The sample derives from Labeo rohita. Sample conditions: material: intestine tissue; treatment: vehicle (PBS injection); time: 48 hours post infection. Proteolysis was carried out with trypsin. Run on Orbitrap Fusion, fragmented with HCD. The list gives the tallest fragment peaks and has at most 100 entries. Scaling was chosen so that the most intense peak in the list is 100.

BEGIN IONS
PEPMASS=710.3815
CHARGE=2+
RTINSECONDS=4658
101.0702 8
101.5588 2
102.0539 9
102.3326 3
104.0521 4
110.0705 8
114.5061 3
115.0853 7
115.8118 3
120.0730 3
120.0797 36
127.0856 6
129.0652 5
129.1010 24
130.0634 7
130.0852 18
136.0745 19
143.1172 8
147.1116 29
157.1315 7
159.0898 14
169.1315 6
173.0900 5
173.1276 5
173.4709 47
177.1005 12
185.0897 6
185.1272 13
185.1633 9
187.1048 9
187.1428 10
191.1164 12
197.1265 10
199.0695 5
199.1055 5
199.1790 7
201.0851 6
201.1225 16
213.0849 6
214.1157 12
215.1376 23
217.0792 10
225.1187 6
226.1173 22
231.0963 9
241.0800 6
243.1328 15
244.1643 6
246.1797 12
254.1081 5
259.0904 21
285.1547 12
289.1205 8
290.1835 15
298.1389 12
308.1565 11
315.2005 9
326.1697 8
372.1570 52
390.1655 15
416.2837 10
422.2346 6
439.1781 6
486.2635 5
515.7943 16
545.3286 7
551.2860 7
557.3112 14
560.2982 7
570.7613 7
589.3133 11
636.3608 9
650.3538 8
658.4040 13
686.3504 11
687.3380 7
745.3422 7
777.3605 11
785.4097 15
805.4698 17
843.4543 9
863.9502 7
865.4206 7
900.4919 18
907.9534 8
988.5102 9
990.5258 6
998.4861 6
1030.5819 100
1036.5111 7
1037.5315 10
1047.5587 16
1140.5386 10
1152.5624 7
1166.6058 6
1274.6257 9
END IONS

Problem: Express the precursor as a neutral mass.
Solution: From (m/z − 1.00728) × 2 we get 1418.748 Da.

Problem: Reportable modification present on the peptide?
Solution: Yes. Modification(s): oxidation on M3.

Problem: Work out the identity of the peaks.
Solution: {"147.1116": "y_1 +K", "246.1797": "y_2 +V", "416.2837": "y_4 +AV", "545.3286": "y_5 +E", "658.4040": "y_6 +L", "805.4698": "y_7 +F", "1030.5819": "y_9 +PQ", "515.7943": "y_9²⁺", "589.3133": "y_10²⁺ +M[+15.9949]", "243.1328": "b_2 +EI", "390.1655": "b_3 +M[+15.9949]", "129.1010": "y_1-H2O", "130.0852": "y_1-NH3", "557.3112": "y_10-CH4SO²⁺", "225.1187": "b_2-H2O", "326.1697": "b_3-CH4SO", "372.1570": "b_3-H2O", "102.0539": "a_1", "215.1376": "a_2", "486.2635": "internal PQFL", "101.0702": "imm Q", "104.0521": "imm M", "120.0797": "imm F"}

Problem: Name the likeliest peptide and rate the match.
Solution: EIM[+15.9949]PQFLEAVVK (99%)

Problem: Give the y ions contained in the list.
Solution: y1, y2, y4, y5, y6, y7, y9 and y10.

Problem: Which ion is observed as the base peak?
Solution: The peak at m/z 1030.5819 belongs to y_9, i.e. the last 9 residues (PQFLEAVVK), charge 1+.